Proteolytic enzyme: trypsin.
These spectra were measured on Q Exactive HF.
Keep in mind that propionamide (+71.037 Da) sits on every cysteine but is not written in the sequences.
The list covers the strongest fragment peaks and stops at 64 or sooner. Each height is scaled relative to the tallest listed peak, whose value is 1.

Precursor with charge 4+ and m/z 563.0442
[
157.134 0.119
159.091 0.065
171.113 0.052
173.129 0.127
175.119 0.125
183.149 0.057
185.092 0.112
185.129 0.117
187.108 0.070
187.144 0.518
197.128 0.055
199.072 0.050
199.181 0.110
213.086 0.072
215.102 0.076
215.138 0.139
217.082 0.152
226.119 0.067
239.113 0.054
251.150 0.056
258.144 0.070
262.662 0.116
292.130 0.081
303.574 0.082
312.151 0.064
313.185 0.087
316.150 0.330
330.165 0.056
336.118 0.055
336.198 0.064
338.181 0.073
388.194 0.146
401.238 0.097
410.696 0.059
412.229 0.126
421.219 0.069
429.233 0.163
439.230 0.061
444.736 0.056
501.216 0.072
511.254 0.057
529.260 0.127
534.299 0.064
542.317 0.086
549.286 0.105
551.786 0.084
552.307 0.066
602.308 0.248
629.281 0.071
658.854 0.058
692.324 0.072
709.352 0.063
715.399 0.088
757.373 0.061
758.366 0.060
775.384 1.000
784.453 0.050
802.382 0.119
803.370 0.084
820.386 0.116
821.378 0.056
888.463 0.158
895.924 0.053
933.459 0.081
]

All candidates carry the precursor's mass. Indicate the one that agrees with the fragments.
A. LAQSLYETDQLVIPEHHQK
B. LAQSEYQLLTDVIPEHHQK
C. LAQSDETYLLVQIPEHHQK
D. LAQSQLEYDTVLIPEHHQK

LAQSEYQLLTDVIPEHHQK, candidate B.

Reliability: confident
Matched peaks:
- a2, 157.134
- b2, 185.129
- int DV-CO, 187.108
- int LT-CO, 187.144
- int LT-H2O, 197.128
- int SE-H2O, 199.072
- int DV, 215.102
- int LT, 215.138
- int SE, 217.082
- y2-NH3, 258.144
- int YQ, 292.130
- b3, 313.185
- int TDV, 316.150
- int LTD, 330.165
- y6(2+), 388.194
- y3, 412.229
- int LTDV, 429.233
- y7(2+), 444.736
- int PEHH, 501.216
- b5-H2O, 511.254
- b5, 529.260
- y4, 549.286
- y9(2+), 551.786
- y10(2+), 602.308
- int PEHHQ, 629.281
- y11(2+), 658.854
- b6, 692.324
- y12(2+), 715.399
- y6-H2O, 757.373
- y6-NH3, 758.366
- y6, 775.384
- b7-H2O, 802.382
- b7-NH3, 803.370
- b7, 820.386
- y7, 888.463
- b8, 933.459